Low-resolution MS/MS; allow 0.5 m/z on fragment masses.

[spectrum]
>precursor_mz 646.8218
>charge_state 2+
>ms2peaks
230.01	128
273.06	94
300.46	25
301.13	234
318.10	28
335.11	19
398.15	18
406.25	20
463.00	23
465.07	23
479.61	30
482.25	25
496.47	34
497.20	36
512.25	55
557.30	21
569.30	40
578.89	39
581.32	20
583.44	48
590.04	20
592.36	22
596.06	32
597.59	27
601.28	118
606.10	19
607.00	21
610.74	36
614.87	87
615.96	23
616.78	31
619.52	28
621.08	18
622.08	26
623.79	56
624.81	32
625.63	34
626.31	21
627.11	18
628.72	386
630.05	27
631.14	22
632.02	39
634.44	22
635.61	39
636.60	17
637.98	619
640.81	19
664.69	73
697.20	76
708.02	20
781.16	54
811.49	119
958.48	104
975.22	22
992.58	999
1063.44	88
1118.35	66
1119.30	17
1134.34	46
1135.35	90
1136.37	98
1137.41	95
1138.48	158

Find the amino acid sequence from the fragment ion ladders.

The precursor at m/z 646.8218 with charge 2+ has a neutral mass of 1291.629 Da.

y ions read from the C-terminal end; the starting point is water plus a proton (19.018):
y2 335.11: +316.09 = a mass that would fit C(+57.02) + R
y3 482.25: +147.14 = F
y4 596.06: +113.81 = N
y6 781.16: +185.10 = a mass that would fit A + N, or G + Q
y8 992.58: +211.42 = a mass that would fit N + P
Last y -> MH+ (whole peptide): 300.06 = A with the terminal +229.16

Here is the b series, read from the N-terminus and starting from a proton (1.007):
b1 301.13: +300.12 = A with the terminal +229.16
b3 512.25: +211.12 = a mass that would fit N + P
b4 569.30: +57.05 = G
b5 697.20: +127.90 = Q
b6 811.49: +114.29 = N
b7 958.48: +146.99 = F
b8 1118.35: +159.87 = C(+57.02)
Subtracting water and the last b ion from MH+: 156.28 = R

Sequence with mass gaps: [+229.1629]-A[211.12]GQNFC[+57.0215]R.

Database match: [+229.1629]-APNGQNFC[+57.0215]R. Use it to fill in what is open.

211.12 Da is PN, whose residues add up to 211.096.
Total: 1291.629 Da calculated, 1291.629 Da from the precursor.

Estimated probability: 0.99
Peaks accounted for:
mz,ion
273.06,a1
301.13,b1
318.10,y2-17
335.11,y2
465.07,y3-17
482.25,y3
512.25,b3
569.30,b4
596.06,y4
637.98,p-18(2+)
697.20,b5
781.16,y6
811.49,b6
958.48,b7
992.58,y8
1118.35,b8
1119.30,b8+i